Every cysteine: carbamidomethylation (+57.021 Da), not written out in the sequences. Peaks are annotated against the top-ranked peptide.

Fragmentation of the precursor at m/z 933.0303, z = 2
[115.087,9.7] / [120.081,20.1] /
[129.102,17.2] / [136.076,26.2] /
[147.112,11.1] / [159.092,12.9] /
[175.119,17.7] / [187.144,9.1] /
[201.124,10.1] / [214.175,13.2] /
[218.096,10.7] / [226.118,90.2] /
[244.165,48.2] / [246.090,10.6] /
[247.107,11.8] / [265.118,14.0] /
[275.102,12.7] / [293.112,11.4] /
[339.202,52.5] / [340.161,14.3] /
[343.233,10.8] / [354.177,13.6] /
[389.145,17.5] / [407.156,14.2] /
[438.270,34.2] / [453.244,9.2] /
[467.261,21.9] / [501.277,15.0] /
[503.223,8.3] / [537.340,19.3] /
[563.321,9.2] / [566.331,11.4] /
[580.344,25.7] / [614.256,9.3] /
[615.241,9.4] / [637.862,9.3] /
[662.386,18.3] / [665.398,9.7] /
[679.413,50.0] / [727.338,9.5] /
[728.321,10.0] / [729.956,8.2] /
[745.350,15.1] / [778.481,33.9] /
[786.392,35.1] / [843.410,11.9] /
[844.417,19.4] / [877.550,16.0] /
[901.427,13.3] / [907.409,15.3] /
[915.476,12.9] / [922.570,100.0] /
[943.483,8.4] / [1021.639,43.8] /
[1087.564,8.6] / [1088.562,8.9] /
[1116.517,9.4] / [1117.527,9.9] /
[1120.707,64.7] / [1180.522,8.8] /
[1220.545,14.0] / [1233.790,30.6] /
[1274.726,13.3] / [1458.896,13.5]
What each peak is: [(147.112, "y1"), (244.165, "y2"), (343.233, "y3"), (922.570, "y9"), (1021.639, "y10"), (1120.707, "y11"), (1233.790, "y12"), (1458.896, "y14"), (729.956, "y14(2+)"), (293.112, "b2"), (407.156, "b3"), (745.350, "b6"), (844.417, "b7"), (943.483, "b8"), (129.102, "y1-H2O"), (275.102, "b2-H2O"), (389.145, "b3-H2O"), (614.256, "b5-H2O"), (615.241, "b5-NH3"), (727.338, "b6-H2O"), (728.321, "b6-NH3"), (265.118, "a2"), (339.202, "internal PQI"), (340.161, "internal NPQ"), (354.177, "internal PAAN"), (438.270, "internal PQIV"), (453.244, "internal NPQI"), (467.261, "internal PAANI"), (503.223, "internal YNPQ"), (537.340, "internal PQIVV"), (580.344, "internal PAANII"), (136.076, "immonium Y")]
ID: EYNPQIVVPAANIIVPK (99%)
Elemental formula: C87H141N21O24 | Calculated mass: 1864.0458 Da | Bonds covered: 9 of 16 | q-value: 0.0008 | Neutral mass: 1864.046 Da | Residues the ladder does not order: E1-Y2, P4-Q5, P9-I14

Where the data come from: Sample details: organism: microbial mat metagenome (Epsilon- and Gammaproteobacteria); material: filamentous microbial biofilm; setting: shallow-water marine gas vent, about 3 m depth; extract: total protein, Laemmli buffer and urea, in-gel trypsin digest; method: label-free nanoLC-MS/MS, C18, Q Exactive HF, data-dependent acquisition. Digestion was done with trypsin.